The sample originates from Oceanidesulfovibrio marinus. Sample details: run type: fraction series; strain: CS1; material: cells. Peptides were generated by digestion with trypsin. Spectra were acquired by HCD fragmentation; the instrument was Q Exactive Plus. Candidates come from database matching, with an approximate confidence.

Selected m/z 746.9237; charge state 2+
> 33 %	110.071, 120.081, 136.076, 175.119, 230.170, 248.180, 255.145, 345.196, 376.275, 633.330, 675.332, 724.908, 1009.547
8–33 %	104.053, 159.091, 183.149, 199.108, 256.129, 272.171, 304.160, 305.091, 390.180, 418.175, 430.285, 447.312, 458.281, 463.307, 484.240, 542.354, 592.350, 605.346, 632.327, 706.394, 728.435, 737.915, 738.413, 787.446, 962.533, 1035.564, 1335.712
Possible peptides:
1) [TMT6plex]-DIFTPLGFTPR 99%
Modifications: a TMT 6/10/11-plex tag on the N-terminus
Calculated mass: 1491.8289 Da
Error: +2.7 ppm
Cleavages seen: 6 of 10
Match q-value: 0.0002
Order taken from the database: P5-T9
Peak assignments:
- 175.119: y1
- 272.171: y2
- 787.446: y7
- 1035.564: y9
- 345.196: b1
- 458.281: b2
- 605.346: b3
- 706.394: b4
- 255.145: y2-NH3
- 430.285: a2
- 737.915: prec-H2O^2
- 738.413: prec-NH3^2
- 120.081: imm F
- 230.170: intact tag